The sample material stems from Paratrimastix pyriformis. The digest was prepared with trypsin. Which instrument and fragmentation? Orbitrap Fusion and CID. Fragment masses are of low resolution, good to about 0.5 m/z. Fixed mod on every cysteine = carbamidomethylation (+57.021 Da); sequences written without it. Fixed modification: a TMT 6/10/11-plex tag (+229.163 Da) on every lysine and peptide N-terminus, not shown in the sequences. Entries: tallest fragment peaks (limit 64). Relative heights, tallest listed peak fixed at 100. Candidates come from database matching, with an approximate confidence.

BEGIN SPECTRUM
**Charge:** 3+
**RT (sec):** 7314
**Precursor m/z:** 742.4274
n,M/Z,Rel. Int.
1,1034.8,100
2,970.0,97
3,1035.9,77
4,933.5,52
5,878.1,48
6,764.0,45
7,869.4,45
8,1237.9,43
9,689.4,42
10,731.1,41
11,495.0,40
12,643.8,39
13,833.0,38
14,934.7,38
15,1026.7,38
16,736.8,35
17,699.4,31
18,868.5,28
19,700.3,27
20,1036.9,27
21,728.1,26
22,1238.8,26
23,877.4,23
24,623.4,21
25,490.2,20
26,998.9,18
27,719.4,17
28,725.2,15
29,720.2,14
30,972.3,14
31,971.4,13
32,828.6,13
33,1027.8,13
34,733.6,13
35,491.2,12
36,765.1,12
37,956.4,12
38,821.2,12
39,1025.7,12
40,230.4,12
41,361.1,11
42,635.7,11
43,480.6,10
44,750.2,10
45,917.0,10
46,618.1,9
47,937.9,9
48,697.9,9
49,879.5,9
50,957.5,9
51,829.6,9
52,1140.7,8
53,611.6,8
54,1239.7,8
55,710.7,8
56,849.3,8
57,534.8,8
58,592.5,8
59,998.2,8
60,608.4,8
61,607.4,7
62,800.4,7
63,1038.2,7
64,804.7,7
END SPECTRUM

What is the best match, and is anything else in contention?
MEAGTLRPALQELNLAIR
Probability: 0.99

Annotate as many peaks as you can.
361.1 b1, 490.2 b2, 495.0 b7^2, 635.7 b10^2, 697.9 y12^2, 699.4 y6, 719.4 b5, 736.8 precursor-H2O^3, 764.0 b12^2, 804.7 y14^2, 828.6 y7, 829.6 y7 M+1, 833.0 y15^2, 868.5 y16^2 or b14-H2O^2, 877.4 b14^2, 933.5 y17^2, 956.4 y8, 957.5 y8 M+1, 970.0 b16^2, 1140.7 y10, 1237.9 y11, 1238.8 y11 M+1

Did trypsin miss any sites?
None present.

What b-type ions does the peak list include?
b1, b2, b5, b7, b10, b12, b14 and b16.